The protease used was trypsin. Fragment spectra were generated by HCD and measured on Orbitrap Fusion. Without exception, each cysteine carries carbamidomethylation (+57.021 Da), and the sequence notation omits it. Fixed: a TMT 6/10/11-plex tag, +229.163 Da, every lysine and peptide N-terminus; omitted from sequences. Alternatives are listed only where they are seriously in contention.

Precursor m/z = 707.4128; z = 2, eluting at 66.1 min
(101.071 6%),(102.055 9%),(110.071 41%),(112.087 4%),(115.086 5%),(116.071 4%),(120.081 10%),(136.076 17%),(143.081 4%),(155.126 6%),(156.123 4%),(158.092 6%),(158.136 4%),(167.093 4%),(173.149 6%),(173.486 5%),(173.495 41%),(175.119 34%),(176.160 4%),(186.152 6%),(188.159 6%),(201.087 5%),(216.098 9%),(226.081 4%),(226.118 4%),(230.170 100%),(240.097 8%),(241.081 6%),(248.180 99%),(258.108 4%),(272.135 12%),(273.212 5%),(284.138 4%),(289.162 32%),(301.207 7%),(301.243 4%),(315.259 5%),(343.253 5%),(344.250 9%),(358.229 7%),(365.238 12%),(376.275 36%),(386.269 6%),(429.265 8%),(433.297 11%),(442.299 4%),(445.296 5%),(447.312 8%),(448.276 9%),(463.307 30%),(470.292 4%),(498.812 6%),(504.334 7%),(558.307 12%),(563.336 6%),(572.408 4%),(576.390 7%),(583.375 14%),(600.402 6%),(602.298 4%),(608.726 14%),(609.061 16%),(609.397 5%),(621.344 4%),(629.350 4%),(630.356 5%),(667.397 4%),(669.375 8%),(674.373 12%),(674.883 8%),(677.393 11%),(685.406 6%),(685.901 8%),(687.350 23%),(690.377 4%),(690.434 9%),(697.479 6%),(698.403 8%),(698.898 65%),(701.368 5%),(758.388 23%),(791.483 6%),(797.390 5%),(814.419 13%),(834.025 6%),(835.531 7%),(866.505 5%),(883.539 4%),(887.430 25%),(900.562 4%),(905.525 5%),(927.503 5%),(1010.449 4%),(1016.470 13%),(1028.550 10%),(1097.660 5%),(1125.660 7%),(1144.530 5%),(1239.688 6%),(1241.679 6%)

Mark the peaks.
102.055: E immonium
112.087: R-17 immonium
158.092: y1-17
175.119: y1
230.170: intact tag
272.135: y2-17
289.162: y2
386.269: b1
470.292: b2-17
498.812: b6(2+)
563.336: b7(2+)
572.408: a3
583.375: b3-17
600.402: b3
698.403: parent-18(2+)
698.898: parent-17(2+)
797.390: y6-17
814.419: y6
866.505: b5-17
883.539: b5
927.503: y7
1028.550: y8
1097.660: a7
1125.660: b7

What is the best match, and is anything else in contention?
RTIPWLENR (confidence 99%)
Apparently also in the isolation window: QAEEAEEQANTNLSK (3+), giving y1 376.275, b2 429.265, y2 463.307, b3 558.307, y3 576.390, b4 687.350, y4 690.434, b5 758.388, y5 791.483, b6 887.430, y6 905.525, b7 1016.470, b8 1144.530